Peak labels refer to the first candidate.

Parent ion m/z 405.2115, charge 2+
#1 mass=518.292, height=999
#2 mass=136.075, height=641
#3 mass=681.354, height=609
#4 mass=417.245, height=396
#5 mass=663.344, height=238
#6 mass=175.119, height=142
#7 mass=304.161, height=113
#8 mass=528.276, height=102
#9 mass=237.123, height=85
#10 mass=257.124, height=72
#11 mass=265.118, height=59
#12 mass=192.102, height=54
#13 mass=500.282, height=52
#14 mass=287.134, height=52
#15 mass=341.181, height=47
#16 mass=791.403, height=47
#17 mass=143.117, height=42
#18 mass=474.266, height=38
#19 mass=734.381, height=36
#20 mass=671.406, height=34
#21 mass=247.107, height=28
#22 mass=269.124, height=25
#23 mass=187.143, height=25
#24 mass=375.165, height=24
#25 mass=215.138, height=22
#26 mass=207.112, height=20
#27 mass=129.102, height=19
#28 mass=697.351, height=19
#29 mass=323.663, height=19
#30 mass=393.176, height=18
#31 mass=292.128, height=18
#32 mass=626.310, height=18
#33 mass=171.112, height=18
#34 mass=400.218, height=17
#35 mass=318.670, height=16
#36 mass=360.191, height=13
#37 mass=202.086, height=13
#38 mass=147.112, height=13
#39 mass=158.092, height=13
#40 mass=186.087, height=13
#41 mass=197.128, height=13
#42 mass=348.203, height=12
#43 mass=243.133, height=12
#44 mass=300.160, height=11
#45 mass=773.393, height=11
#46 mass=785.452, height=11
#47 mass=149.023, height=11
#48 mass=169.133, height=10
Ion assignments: 175.119 y1, 304.161 y2, 417.245 y3, 518.292 y4, 681.354 y5, 341.181 y5++, 292.128 b3, 393.176 b4, 158.092 y1-NH3, 287.134 y2-NH3, 400.218 y3-NH3, 500.282 y4-H2O, 663.344 y5-H2O, 734.381 y6-H2O, 375.165 b4-H2O, 187.143 int(TI-CO), 197.128 int(TI-H2O), 215.138 int(TI), 237.123 int(YT-CO), 243.133 int(IE), 247.107 int(YT-H2O), 265.118 int(YT), 136.075 Imm-Y
Suggested sequence: GAYTIER, probability 0.99
Calculated mass: 808.4079 Da
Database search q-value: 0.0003
Protein's organism: Staphylococcus aureus
Stretches of unproven order: G1-A2

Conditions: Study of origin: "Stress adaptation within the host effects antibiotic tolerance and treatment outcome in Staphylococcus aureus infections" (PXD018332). The sample is from Staphylococcus aureus. Recorded for this sample: extract: insoluble protein fraction, trypsin digest. Cleaved with trypsin. The peptides were measured on Q Exactive.